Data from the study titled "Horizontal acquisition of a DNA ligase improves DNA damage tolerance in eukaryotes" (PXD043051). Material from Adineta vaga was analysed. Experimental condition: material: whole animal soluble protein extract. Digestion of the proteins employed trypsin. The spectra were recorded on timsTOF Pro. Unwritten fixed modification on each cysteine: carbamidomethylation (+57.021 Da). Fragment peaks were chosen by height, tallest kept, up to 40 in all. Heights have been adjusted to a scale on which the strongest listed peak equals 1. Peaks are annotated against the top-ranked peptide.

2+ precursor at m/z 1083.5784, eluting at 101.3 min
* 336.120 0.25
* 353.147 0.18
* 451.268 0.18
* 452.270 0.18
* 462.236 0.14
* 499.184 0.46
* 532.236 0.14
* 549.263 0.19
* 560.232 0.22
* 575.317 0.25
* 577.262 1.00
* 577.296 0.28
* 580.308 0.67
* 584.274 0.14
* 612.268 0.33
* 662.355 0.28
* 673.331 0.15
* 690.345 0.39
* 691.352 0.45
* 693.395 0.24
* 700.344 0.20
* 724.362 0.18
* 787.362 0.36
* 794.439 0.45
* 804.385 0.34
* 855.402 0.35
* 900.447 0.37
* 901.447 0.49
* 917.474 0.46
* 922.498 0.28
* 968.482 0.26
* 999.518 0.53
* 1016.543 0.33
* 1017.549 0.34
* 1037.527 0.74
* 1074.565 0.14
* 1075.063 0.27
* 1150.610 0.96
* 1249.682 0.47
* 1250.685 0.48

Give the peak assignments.
336.120,b_3
451.268,y_3
549.263,a_5
560.232,b_5-NH3
577.262,b_5
580.308,y_4
662.355,a_6
690.345,b_6
693.395,y_5
787.362,b_7-NH3
794.439,y_6
804.385,b_7
900.447,b_8-NH3
917.474,b_8
922.498,y_7
999.518,b_9-NH3
1016.543,b_9
1017.549,b_9 iso1
1037.527,y_8
1074.565,p-H2O^2
1075.063,p-NH3^2
1150.610,y_9
1249.682,y_10
1250.685,y_10 iso1

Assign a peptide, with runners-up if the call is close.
{"GYDQLLNLVLDQTIEYLR": "99%"}
Probably co-isolated: DGYYIGGQCAIIMFDVTSR/2 at m/z 1083.50, with b_4 499.184, y_5 577.296, b_5 612.268, y_6 724.362, y_7 855.402, y_8 968.482